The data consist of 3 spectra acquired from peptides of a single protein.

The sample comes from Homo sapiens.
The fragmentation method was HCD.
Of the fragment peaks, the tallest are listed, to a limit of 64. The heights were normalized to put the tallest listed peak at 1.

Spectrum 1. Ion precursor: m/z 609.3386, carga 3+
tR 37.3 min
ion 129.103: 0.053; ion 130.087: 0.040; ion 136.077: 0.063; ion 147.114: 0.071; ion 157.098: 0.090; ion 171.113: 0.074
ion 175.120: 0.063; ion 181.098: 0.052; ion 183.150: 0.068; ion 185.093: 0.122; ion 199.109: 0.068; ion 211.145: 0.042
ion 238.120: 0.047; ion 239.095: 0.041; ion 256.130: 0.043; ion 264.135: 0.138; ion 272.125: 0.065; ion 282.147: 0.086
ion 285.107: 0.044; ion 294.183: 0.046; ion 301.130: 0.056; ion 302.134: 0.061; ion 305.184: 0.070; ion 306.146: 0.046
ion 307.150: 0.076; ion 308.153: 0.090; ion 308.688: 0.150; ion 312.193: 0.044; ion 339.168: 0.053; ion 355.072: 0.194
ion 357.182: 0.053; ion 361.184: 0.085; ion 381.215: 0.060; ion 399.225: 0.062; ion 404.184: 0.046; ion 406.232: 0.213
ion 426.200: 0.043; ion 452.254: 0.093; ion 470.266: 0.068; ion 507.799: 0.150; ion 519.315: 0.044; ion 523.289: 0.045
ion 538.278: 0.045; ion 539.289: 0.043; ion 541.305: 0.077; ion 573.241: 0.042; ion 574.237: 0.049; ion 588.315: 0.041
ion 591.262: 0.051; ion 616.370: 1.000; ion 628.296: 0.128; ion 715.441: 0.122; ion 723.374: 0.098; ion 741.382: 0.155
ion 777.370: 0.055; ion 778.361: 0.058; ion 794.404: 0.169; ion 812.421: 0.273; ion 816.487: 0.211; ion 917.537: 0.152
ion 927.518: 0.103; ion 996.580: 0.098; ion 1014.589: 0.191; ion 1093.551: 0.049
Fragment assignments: y1-H2O (129.103) | y1-NH3 (130.087) | y1 (147.114) | a2 (157.098) | internal-PT-CO (171.113) | internal-PT-H2O (181.098) | internal-PI-CO (183.150) | b2 (185.093) | internal-PT (199.109) | internal-PI (211.145) | internal-PGT-H2O (238.120) | internal-PGT (256.130) | internal-PSP-H2O (264.135) | b3 (272.125) | internal-PSP (282.147) | internal-PIT-H2O (294.183) | y3 (305.184) | y6 2+ (308.688) | internal-PIT (312.193) | internal-PSPG (339.168) | internal-PGTT (357.182) | internal-PTTV (399.225) | y4 (406.232) | b5 (426.200) | internal-PGTTL (470.266) | y10 2+ (507.799) | y5 (519.315) | internal-PGTTLA (541.305) | y6 (616.370) | b7 (628.296) | y7 (715.441) | b8-H2O (723.374) | b8 (741.382) | b9-H2O (794.404) | b9 (812.421) | y8 (816.487) | y9 (917.537) | y10-H2O (996.580) | y10 (1014.589) | b12-H2O (1093.551)
Interpretation: SPSPGTTLAPTTVPITSAK, probability 0.99

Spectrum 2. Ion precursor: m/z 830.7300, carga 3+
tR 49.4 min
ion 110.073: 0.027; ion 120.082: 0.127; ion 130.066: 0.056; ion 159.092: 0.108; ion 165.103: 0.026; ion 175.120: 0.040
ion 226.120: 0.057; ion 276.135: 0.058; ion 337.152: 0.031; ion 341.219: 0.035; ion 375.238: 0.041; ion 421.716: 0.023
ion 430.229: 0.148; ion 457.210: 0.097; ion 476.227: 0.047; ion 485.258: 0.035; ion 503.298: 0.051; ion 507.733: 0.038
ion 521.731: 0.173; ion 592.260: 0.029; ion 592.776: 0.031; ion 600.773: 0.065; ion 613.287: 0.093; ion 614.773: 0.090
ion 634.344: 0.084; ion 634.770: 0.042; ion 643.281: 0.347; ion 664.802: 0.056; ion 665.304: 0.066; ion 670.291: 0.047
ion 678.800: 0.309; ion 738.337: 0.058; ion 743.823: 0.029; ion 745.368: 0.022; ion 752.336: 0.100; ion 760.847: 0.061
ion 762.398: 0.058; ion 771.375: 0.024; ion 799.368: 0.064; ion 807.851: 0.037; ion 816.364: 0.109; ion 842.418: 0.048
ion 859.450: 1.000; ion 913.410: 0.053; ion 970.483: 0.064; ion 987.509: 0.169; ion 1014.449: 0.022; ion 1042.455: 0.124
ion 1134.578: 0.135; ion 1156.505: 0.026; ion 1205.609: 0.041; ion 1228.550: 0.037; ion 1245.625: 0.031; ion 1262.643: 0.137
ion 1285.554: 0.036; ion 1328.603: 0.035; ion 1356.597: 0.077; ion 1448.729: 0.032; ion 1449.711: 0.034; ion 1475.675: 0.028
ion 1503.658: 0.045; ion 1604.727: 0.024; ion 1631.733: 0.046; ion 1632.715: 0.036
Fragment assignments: Imm-H (110.073) | Imm-F (120.082) | Imm-W (159.092) | y1 (175.120) | internal-QP (226.120) | internal-FQ (276.135) | y3 (375.238) | y7-NH3 2+ (421.716) | y7 2+ (430.229) | b7 2+ (457.210) | b4 (476.227) | y8-H2O 2+ (485.258) | y4 (503.298) | b8 2+ (521.731) | b5 (613.287) | b9 2+ (614.773) | y5 (634.344) | b10-NH3 2+ (634.770) | b10 2+ (643.281) | b11-NH3 2+ (670.291) | b11 2+ (678.800) | b12-NH3 2+ (743.823) | y6-NH3 (745.368) | b12 2+ (752.336) | y6 (762.398) | a6 (771.375) | b6 (799.368) | b13-NH3 2+ (807.851) | b13 2+ (816.364) | y7-NH3 (842.418) | y7 (859.450) | b7 (913.410) | y8-NH3 (970.483) | y8 (987.509) | b8 (1042.455) | y9 (1134.578) | y10 (1205.609) | y11 (1262.643) | b10 (1285.554) | a11 (1328.603) | b11 (1356.597) | y12 (1448.729) | a12 (1475.675) | b12 (1503.658) | b13 (1631.733)
Interpretation: GDFRHWNEWGAFQPQMQSLR, probability 0.99

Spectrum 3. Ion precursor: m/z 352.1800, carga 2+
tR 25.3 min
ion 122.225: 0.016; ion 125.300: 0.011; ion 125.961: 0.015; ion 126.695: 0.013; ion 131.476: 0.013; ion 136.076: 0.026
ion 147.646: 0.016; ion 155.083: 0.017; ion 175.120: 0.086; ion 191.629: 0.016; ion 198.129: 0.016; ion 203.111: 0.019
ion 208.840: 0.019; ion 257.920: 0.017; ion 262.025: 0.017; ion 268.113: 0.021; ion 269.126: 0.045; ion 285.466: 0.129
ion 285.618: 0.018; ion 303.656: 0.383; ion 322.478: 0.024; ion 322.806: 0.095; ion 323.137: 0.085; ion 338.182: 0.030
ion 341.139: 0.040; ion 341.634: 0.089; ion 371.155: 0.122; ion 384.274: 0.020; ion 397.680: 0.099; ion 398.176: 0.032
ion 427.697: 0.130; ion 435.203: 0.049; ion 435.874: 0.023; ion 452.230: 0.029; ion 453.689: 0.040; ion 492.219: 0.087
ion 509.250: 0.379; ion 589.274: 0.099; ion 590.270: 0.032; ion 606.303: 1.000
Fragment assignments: Imm-Y (136.076) | internal-PG (155.083) | y1 (175.120) | internal-PGN (269.126) | y5 2+ (303.656) | y2 (338.182) | y3-NH3 (435.203) | y3 (452.230) | y4-NH3 (492.219) | y4 (509.250) | y5-NH3 (589.274) | y5 (606.303)
Interpretation: PPGNYR, probability 0.90

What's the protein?
Beta-crystallin B1 (CRYBB1, P53674).

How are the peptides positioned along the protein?
SPSPGTTLAPTTVPITSAK (32-50), PPGNYR (55-60), GDFRHWNEWGAFQPQMQSLR (211-230).

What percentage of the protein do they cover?
Of the 252 residues in the protein, the peptides cover 45, or 18%.